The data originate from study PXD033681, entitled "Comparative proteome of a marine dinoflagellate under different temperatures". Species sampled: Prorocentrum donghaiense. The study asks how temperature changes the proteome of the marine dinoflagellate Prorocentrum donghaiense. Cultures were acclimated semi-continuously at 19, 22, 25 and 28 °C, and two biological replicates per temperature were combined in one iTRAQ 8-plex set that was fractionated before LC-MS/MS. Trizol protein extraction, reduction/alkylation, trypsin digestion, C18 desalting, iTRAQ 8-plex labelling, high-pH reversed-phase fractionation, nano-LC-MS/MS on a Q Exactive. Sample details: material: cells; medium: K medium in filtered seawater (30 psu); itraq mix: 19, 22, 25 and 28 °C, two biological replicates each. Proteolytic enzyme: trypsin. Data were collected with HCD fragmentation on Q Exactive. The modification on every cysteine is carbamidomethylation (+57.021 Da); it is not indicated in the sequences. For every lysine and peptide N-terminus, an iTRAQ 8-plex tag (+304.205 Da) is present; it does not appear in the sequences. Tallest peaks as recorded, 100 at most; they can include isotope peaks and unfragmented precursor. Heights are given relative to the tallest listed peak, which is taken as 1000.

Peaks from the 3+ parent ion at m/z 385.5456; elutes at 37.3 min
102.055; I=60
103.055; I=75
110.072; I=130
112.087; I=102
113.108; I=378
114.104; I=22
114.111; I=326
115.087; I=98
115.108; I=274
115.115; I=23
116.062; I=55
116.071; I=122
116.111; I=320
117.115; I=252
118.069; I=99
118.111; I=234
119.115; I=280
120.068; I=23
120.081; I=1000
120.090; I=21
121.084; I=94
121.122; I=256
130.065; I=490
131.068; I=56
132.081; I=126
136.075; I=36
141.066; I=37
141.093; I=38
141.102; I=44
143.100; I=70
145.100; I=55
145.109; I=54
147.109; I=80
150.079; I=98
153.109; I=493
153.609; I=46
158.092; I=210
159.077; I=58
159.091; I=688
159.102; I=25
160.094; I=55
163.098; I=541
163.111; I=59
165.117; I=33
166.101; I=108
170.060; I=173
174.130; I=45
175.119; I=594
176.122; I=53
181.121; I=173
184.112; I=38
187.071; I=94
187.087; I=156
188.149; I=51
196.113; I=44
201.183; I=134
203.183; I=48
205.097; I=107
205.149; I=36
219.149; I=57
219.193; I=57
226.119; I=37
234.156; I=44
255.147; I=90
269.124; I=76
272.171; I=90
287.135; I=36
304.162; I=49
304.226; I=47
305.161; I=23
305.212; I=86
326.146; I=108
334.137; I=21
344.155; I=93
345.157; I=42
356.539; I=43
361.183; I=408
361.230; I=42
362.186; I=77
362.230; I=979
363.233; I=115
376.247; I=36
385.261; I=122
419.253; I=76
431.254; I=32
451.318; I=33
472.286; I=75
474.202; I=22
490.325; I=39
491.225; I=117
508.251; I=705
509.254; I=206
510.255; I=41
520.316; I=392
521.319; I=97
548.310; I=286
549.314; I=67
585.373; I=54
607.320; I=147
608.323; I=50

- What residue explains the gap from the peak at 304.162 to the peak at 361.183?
  The gap amounts to 57.021; the matching residue is glycine (G) at residue mass 57.021.

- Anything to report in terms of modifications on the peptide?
  Nope.

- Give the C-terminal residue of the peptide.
  Arginine, i.e. R.

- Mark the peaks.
  175.119: y1; 304.162: y2; 361.183: y3; 508.251: y4; 607.320: y5; 362.230: b1; 548.310: b2; 158.092: y1-NH3; 287.135: y2-NH3; 344.155: y3-NH3; 491.225: y4-NH3; 520.316: a2; 159.077: GE-CO internal; 187.071: GE internal; 205.097: FG internal; 334.137: FGE internal; 102.055: imm(E); 112.087: imm(R-NH3); 159.091: imm(W); 305.212: intact tag; 113.108: tag reporter; 114.104: tag reporter; 114.111: tag reporter; 115.108: tag reporter; 115.115: tag reporter; 116.111: tag reporter; 117.115: tag reporter; 118.111: tag reporter; 119.115: tag reporter; 121.122: tag reporter; 160.094: imm(W) iso1; 176.122: y1 iso1; 345.157: y3-NH3 iso1; 362.186: y3 iso1; 363.233: b1 iso1; 509.254: y4 iso1; 510.255: y4 iso2; 521.319: a2 iso1; 549.314: b2 iso1; 608.323: y5 iso1

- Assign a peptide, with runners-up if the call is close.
  GWVFGER
Estimated confidence: confident
Could also be: none found

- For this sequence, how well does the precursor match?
  Using the theoretical m/z of 385.5468, one obtains an error of -3.2 ppm.

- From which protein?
  SH3 domain-containing protein (PCOR1329_LOCUS83638, A0ABN9Y8Y5, Prorocentrum cordatum), residues 651 to 657 (shared; other genes: 1).

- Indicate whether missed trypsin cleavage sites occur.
  Zero.

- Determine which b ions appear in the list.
  b1 and b2.